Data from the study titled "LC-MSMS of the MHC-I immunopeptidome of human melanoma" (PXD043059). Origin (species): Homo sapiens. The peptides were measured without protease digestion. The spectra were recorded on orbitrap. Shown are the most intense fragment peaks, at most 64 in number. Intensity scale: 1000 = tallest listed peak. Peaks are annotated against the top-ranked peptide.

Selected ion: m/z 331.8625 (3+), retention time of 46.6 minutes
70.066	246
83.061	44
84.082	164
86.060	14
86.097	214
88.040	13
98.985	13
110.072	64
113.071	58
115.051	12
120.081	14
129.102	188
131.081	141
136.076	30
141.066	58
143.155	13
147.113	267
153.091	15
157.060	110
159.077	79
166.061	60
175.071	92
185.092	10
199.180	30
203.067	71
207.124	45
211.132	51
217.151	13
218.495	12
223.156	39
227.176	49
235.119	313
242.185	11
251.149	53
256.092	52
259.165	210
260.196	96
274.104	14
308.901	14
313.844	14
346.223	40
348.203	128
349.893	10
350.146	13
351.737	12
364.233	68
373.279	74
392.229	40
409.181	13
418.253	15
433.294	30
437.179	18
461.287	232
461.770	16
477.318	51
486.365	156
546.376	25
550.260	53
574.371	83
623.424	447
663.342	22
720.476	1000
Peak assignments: 147.113 y1 +K, 260.196 y2 +I, 373.279 y3 +I, 486.365 y4 +I, 623.424 y5 +H, 720.476 y6 +P, 418.253 y7^2 +D, 461.770 y8^2 +S, 159.077 b2 +AS, 274.104 b3 +D, 129.102 y1-18, 242.185 y2-18, 141.066 b2-18, 256.092 b3-18, 131.081 a2, 175.071 internal-SD-28, 199.180 internal-II-28, 203.067 internal-SD, 207.124 internal-PH-28, 223.156 internal-HI-28, 227.176 internal-II, 235.119 internal-PH, 251.149 internal-HI, 348.203 internal-PHI, 350.146 internal-DPH, 364.233 internal-HII, 437.179 internal-SDPH, 461.287 internal-PHII, 477.318 internal-HIII, 574.371 internal-PHIII, 70.066 imm(P), 84.082 imm(K-17), 86.097 imm(L/I), 88.040 imm(D), 110.072 imm(H)
Hits:
- ASDPHIIIK [very high]
PTMs: none
Theoretical neutral mass: 992.5655 Da
Backbone bonds with an ion: 8 of 8
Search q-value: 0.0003
Protein match: Kinase D-interacting substrate of 220 kDa (KIDINS220, Q9ULH0)
Protein positions: 805-813
Protein's organism: Homo sapiens
Observed mass: 992.566 Da
Order not fixed by the main ion series: none